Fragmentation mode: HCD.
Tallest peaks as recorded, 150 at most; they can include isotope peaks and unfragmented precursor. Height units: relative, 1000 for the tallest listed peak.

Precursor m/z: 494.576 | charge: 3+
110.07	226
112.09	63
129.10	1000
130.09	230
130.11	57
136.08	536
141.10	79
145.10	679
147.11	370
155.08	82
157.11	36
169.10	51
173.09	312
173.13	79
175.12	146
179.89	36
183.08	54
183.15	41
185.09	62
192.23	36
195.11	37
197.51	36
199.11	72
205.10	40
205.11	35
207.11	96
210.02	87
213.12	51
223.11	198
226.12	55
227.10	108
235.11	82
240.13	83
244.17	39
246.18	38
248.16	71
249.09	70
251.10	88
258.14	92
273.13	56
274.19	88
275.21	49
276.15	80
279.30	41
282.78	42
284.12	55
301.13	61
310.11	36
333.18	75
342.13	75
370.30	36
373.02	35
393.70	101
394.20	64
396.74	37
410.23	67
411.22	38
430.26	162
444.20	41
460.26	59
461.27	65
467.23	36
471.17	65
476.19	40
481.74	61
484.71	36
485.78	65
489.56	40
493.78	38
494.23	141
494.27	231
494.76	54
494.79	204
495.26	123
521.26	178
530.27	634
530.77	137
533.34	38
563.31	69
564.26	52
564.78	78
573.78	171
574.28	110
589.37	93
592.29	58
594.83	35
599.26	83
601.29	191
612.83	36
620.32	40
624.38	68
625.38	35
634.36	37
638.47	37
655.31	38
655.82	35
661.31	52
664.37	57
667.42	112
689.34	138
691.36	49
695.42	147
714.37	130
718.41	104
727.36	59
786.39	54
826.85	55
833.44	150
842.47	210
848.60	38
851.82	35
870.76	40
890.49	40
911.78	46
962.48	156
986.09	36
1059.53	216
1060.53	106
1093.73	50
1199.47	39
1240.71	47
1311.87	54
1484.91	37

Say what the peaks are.
147.11 (y1), 276.15 (y2), 333.18 (y3), 461.27 (y4), 589.37 (y5), 718.41 (y6), 833.44 (y7), 962.48 (y8), 481.74 (y8++), 1059.53 (y9), 530.27 (y9++), 573.78 (y10++), 655.31 (y11++), 173.09 (b2), 129.10 (y1-H2O), 130.09 (y1-NH3), 258.14 (y2-H2O), 521.26 (y9-H2O++), 564.78 (y10-H2O++), 155.08 (b2-H2O), 145.10 (a2), 185.09 (internal-SP), 199.11 (internal-PE-CO), 207.11 (internal-AY-CO), 223.11 (internal-YS-CO), 227.10 (internal-PE), 235.11 (internal-AY), 251.10 (internal-YS), 342.13 (internal-PED), 471.17 (internal-PEDE), 599.26 (internal-PEDEK), 727.36 (internal-PEDEKK), 136.08 (Imm-Y), 130.11 (y1-H2O 13C), 530.77 (y9++ 13C), 574.28 (y10++ 13C), 655.82 (y11++ 13C), 1060.53 (y9 13C)

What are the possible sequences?
  TAYSPEDEKKGEK (almost certain)

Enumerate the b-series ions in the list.
b2.

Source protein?
Uncharacterized protein KIAA0513 (KIAA0513, O60268), residues 276 to 288.

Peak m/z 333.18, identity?
The ion at m/z 333.18 is y3, corresponding to the last 3 residues (GEK), charge 1+.